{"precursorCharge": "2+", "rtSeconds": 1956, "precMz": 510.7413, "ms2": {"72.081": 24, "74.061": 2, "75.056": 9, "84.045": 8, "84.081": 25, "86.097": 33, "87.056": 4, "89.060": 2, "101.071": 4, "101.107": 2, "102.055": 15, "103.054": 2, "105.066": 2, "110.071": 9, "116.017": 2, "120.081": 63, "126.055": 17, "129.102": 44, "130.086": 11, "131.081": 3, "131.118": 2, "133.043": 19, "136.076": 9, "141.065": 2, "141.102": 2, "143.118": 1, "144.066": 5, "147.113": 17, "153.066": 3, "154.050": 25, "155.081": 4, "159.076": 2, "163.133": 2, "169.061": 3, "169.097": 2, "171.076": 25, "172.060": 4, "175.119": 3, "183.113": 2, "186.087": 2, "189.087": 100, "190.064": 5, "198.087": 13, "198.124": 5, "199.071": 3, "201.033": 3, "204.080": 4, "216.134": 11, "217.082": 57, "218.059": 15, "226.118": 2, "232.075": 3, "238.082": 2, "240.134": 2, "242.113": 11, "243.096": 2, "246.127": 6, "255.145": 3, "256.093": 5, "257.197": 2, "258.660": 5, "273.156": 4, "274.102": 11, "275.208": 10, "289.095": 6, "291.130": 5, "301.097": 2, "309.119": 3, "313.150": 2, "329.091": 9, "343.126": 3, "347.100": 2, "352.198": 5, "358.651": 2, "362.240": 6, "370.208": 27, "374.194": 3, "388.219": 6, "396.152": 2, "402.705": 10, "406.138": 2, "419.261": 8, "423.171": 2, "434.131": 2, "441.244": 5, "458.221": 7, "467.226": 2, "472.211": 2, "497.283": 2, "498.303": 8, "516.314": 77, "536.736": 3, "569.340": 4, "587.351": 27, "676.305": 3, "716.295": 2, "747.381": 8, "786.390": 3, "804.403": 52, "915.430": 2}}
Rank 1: SEGC[Carbamidomethyl]APGSKK
How sure: 99%
Also possible: nothing close
Formula: C40H69N13O16S | Monoisotopic mass: 1019.4706 Da | Explained intensity: 66% | Cleavages seen: 9 of 9 | Precursor neutral mass: 1019.468 Da | Order not shown by the fragments: none
Fragment matches: 147.11 = y1; 275.21 = y2; 362.24 = y3; 419.26 = y4; 516.31 = y5; 258.66 = y5++; 587.35 = y6; 747.38 = y7; 374.19 = y7++; 804.40 = y8; 402.71 = y8++; 467.23 = y9++; 217.08 = b2; 274.10 = b3; 434.13 = b4; 129.10 = y1-H2O; 130.09 = y1-NH3; 257.20 = y2-H2O; 498.30 = y5-H2O; 569.34 = y6-H2O; 786.39 = y8-H2O; 915.43 = y9-H2O; 458.22 = y9-H2O++; 199.07 = b2-H2O; 256.09 = b3-H2O; 189.09 = a2; 406.14 = a4; 141.10 = int. AP-CO; 155.08 = int. PG; 169.10 = int. AP; 190.06 = int. GC[Carbamidomethyl]-CO; 198.12 = int. SK-H2O; 204.08 = int. C[Carbamidomethyl]A-CO; 216.13 = int. SK; 218.06 = int. GC[Carbamidomethyl]; 226.12 = int. APG; 232.08 = int. C[Carbamidomethyl]A; 242.11 = int. PGS; 255.15 = int. GSK-H2O; 273.16 = int. GSK; 289.10 = int. GC[Carbamidomethyl]A; 313.15 = int. APGS; 329.09 = int. EGC[Carbamidomethyl]-H2O; 347.10 = int. EGC[Carbamidomethyl]; 370.21 = int. PGSK; 84.05 = imm E-H2O; 84.08 = imm K-NH3; 101.11 = imm K; 102.06 = imm E; 133.04 = imm C(cam)

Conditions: The sample under study is from Homo sapiens. The sample: strain: primary adipose-derived stem cells; medium: StemPro E8 serum- and albumin-free medium; time: 24 h preconditioning; method: nanoUPLC C18 reversed phase, Q Exactive Plus, positive mode, label-free. Dissociation method: HCD.